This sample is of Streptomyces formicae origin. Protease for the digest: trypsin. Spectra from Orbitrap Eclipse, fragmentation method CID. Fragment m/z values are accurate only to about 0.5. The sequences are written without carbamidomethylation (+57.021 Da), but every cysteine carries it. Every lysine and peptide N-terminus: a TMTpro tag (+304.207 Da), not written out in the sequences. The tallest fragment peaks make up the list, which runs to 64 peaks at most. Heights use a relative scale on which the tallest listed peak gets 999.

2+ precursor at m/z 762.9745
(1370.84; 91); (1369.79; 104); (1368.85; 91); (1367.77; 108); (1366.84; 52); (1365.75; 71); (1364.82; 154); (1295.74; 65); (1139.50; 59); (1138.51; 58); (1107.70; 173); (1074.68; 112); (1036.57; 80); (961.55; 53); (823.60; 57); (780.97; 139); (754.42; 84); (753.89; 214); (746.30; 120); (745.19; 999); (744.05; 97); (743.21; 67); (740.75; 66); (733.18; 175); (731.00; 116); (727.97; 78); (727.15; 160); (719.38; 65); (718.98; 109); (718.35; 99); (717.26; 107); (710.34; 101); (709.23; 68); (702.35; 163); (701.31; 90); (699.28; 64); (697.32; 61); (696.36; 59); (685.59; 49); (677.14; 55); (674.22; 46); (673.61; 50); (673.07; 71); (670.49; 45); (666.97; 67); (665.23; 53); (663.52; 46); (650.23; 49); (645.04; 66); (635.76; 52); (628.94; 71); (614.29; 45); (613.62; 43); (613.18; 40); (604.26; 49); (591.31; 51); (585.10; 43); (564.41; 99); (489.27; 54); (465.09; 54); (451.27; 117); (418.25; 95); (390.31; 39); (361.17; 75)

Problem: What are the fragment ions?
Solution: 451.27 is y1, 564.41 is y2, 663.52 is y3, 823.60 is y4, 1036.57 is y7, 1107.70 is y8, 418.25 is b1, 489.27 is b2, 702.35 is b5, 961.55 is b7, 1074.68 is b8, 390.31 is a1, 753.89 is parent-H2O++

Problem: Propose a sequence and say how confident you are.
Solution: LAGGVCVIK - very strong, 99%

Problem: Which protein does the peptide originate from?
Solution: Chaperonin GroEL (groEL, A0A291QDT9), residues 372 to 380 (other genes whose proteins hold it: 1).

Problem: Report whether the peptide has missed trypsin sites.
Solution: Missed sites: 0.